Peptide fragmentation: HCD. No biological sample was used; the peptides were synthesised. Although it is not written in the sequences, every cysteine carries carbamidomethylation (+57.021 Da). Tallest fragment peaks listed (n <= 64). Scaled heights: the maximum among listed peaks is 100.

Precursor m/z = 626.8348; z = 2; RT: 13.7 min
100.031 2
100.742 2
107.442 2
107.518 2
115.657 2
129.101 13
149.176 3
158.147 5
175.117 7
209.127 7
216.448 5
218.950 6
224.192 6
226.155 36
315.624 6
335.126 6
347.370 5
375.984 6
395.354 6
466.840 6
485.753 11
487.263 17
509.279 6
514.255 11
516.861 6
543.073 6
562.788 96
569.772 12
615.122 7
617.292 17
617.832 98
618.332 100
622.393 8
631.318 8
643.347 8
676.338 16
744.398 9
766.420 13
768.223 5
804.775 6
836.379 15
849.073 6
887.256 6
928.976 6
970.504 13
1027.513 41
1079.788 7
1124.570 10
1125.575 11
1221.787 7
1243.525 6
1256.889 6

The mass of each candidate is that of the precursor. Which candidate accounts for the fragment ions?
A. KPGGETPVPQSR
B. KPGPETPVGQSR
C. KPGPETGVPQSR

Answer: C (KPGPETGVPQSR).

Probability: 99%
Fragment annotation: 175.117 (y1), 209.127 (b2-NH3), 226.155 (b2), 485.753 (y9++), 487.263 (y4), 509.279 (b5), 514.255 (y10++), 562.788 (y11++), 617.832 (precursor-H2O++), 618.332 (precursor-NH3++), 643.347 (y6), 744.398 (y7), 766.420 (b8), 970.504 (y9), 1027.513 (y10), 1124.570 (y11), 1125.575 (y11 isotope)